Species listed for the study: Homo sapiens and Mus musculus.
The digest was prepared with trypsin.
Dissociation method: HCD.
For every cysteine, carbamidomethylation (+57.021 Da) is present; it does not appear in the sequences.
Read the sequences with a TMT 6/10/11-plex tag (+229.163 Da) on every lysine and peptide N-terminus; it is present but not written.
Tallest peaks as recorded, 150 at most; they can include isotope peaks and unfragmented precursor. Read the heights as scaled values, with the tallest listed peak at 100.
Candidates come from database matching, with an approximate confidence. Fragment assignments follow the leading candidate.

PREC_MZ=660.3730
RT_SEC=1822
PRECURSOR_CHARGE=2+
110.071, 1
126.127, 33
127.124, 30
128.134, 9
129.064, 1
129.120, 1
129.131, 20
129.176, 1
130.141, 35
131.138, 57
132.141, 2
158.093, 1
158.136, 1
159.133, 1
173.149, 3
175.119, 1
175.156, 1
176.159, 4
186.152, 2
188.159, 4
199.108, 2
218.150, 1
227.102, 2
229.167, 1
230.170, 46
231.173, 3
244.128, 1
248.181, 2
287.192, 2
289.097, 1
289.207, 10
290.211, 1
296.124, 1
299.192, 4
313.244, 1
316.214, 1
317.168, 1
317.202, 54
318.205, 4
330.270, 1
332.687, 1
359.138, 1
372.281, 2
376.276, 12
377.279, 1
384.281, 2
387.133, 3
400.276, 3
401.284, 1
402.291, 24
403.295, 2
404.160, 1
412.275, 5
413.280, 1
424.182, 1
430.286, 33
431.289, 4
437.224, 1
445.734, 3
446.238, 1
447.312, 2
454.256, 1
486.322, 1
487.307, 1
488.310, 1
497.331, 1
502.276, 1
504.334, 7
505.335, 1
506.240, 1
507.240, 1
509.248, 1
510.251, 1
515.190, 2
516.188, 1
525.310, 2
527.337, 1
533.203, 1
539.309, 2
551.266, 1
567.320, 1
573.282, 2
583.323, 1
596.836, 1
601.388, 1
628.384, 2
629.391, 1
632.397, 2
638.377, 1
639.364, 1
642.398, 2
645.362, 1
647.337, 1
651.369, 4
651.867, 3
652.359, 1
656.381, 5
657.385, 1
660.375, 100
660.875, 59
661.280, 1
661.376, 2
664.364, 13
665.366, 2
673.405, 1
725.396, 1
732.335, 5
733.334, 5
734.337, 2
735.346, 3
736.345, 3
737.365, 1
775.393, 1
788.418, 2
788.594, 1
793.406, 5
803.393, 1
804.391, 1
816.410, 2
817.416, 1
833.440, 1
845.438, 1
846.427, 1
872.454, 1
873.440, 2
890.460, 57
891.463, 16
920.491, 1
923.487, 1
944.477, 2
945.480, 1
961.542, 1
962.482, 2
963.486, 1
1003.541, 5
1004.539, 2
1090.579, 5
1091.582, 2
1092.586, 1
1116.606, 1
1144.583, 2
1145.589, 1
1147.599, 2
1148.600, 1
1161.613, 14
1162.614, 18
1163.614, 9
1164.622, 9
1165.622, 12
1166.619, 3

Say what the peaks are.
* 376.276 = y1 +K
* 504.334 = y2 +Q
* 664.364 = y3 +C
* 793.406 = y4 +E
* 890.460 = y5 +P
* 445.734 = y5^2
* 1003.541 = y6 +I
* 502.276 = y6^2
* 317.202 = b1 +S
* 430.286 = b2 +I
* 527.337 = b3 +P
* 656.381 = b4 +E
* 816.410 = b5 +C
* 944.477 = b6 +Q
* 486.322 = y2-H2O
* 487.307 = y2-NH3
* 647.337 = y3-NH3
* 775.393 = y4-H2O
* 872.454 = y5-H2O
* 873.440 = y5-NH3
* 437.224 = y5-NH3^2
* 412.275 = b2-H2O
* 638.377 = b4-H2O
* 289.207 = a1
* 402.291 = a2
* 628.384 = a4
* 788.418 = a5
* 651.369 = precursor-H2O^2
* 660.375 = precursor^2
* 199.108 = internal PE-CO
* 227.102 = internal PE
* 289.097 = internal CQ
* 387.133 = internal PEC
* 515.190 = internal PECQ
* 230.170 = whole tag
* 126.127 = reporter ion
* 127.124 = reporter ion
* 128.134 = reporter ion
* 129.131 = reporter ion
* 130.141 = reporter ion
* 131.138 = reporter ion
* 132.141 = reporter ion iso1
* 231.173 = whole tag iso1
* 290.211 = a1 iso1
* 318.205 = b1 iso1
* 377.279 = y1 iso1
* 403.295 = a2 iso1
* 413.280 = b2-H2O iso1
* 431.289 = b2 iso1
* 446.238 = y5^2 iso1
* 488.310 = y2-NH3 iso1
* 505.335 = y2 iso1
* 629.391 = a4 iso1
* 651.867 = precursor-H2O^2 iso1
* 657.385 = b4 iso1
* 660.875 = precursor^2 iso1
* 661.376 = precursor^2 iso2
* 665.366 = y3 iso1
* 817.416 = b5 iso1
* 891.463 = y5 iso1
* 945.480 = b6 iso1
* 1004.539 = y6 iso1

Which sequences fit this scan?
{"SIPECQK": "secure"}

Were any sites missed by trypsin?
No.